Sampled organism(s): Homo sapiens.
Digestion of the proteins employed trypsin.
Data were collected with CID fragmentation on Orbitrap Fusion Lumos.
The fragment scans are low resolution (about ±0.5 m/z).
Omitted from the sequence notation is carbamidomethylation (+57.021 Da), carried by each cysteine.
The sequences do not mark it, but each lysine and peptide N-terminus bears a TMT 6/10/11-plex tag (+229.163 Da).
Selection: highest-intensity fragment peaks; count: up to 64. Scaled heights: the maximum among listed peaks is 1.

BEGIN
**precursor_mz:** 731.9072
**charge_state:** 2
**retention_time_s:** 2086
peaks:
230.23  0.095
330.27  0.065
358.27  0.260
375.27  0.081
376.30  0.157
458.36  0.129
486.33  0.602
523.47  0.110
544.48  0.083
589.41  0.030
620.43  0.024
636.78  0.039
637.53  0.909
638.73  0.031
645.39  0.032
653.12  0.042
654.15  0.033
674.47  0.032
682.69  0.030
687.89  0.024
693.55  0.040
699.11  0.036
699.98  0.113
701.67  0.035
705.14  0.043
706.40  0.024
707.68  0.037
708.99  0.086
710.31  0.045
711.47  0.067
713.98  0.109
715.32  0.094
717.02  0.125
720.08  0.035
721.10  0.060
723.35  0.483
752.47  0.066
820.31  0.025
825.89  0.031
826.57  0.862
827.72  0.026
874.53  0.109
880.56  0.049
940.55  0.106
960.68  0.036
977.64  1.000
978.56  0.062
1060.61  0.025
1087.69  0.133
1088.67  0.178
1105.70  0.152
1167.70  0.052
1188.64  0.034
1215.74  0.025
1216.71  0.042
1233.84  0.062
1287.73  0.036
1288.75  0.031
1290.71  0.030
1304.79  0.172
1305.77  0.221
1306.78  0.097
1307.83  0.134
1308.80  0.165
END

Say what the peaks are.
330.27 = a(1), 358.27 = b(1), 376.30 = y(1), 458.36 = a(2), 486.33 = b(2), 523.47 = y(2), 544.48 = y(7)-H2O²⁺, 620.43 = y(3)-NH3, 637.53 = y(3), 693.55 = b(4)-H2O, 711.47 = b(4), 723.35 = parent-H2O²⁺, 752.47 = y(4), 826.57 = b(5), 827.72 = b(5) M+1, 880.56 = y(5), 940.55 = b(6), 960.68 = y(6)-NH3, 977.64 = y(6), 978.56 = y(6) M+1, 1087.69 = b(7), 1088.67 = y(7)-NH3, 1105.70 = y(7)

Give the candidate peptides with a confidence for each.
QQPQDNFK, probability 99%

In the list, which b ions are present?
b1, b2, b4, b5, b6 and b7.

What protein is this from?
Selenocysteine insertion sequence-binding protein 2 (SECISBP2, Q96T21), residues 431 to 438.